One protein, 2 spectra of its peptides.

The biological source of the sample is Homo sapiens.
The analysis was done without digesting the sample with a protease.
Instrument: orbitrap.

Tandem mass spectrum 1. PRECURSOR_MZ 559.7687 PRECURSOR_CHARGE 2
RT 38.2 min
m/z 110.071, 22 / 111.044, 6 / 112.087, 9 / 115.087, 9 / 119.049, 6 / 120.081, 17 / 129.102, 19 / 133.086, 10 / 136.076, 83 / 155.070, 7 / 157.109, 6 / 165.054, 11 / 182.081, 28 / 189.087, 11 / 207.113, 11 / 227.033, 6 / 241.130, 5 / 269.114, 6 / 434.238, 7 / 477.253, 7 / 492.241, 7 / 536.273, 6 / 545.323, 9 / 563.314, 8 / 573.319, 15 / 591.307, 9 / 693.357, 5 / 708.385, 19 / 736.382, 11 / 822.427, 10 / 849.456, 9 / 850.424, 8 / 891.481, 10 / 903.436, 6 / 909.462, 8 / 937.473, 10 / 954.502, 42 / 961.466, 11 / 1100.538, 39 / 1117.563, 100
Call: RLMTAYNSY
Confidence: 0.99
What each peak is: {"R-17 immonium": 112.087, "Y immonium": 136.076, "y1": 182.081, "y2": 269.114, "a5": 545.323, "b5": 573.319, "a6": 708.385, "b6": 736.382, "a7": 822.427, "b7": 850.424}

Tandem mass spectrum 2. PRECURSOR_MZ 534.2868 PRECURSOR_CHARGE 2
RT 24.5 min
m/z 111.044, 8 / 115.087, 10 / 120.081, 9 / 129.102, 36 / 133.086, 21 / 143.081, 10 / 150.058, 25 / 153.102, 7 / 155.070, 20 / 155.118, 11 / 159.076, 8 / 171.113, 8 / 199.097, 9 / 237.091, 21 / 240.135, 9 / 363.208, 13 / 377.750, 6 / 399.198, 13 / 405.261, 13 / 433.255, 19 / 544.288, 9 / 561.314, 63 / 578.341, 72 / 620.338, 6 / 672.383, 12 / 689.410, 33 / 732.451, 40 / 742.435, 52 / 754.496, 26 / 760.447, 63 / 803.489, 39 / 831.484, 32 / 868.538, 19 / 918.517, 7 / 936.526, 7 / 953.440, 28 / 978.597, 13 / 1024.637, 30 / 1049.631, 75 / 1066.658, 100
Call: RYLQKAASM
Confidence: 0.99
What each peak is: {"y1": 150.058, "y2": 237.091, "a3": 405.261, "b3": 433.255, "b4-17": 544.288, "b4": 561.314, "b5-17": 672.383, "b5": 689.410, "a6": 732.451, "b6-18": 742.435, "b6": 760.447, "a7": 803.489, "b7": 831.484, "b8": 918.517}

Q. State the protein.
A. Protein sel-1 homolog 1 (SEL1L, Q9UBV2).

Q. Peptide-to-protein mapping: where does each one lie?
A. RYLQKAASM (208-216), RLMTAYNSY (558-566).

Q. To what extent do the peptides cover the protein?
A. Covered: 18 of 794 residues = 2%.